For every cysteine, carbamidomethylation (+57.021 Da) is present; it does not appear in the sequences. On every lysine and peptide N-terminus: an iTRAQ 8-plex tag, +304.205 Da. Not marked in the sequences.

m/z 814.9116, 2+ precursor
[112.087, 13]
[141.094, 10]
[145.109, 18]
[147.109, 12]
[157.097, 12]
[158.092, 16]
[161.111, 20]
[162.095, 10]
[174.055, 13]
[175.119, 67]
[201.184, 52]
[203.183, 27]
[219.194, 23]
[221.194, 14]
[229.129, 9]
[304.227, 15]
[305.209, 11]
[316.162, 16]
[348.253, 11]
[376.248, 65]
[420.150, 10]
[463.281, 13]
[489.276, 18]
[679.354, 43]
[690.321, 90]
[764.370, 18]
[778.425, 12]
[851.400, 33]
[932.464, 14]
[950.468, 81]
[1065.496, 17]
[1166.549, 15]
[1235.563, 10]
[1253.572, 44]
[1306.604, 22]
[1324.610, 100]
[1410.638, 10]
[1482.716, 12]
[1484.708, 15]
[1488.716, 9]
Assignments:
y1 +R: 175.119
y5: 489.276
y7 +GW[Dioxidation]: 764.370
y8 +S: 851.400
y9 +V: 950.468
y10 +D: 1065.496
y11 +T: 1166.549
y12 +S: 1253.572
b1 +A: 376.248
b2 +S: 463.281
b4 +TD: 679.354
b5 +V: 778.425
y1-NH3: 158.092
y2-NH3: 229.129
y3-NH3: 316.162
y6-NH3: 690.321
y9-H2O: 932.464
y12-H2O: 1235.563
a1: 348.253
internal GV: 157.097
internal SGW[Dioxidation]G: 420.150
immonium R-NH3: 112.087
Candidate: ASTDVSGW[Dioxidation]GVSAR
Match confidence: 0.90
PTMs: dioxidation on W8; Molecular formula: C61[13C]7H109N20[15N]O25; Bond coverage: 8 of 12; Source protein: Uncharacterized protein (PHATRDRAFT_49286, B7GA37); Residues: 119-131; Organism: Phaeodactylum tricornutum; Neutral mass: 1627.809 Da

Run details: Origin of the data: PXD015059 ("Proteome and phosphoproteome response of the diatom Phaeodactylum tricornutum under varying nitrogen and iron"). Sample species: Phaeodactylum tricornutum. The sample: material: cells. Peptides were generated by digestion with trypsin. Spectra from LTQ Orbitrap Velos.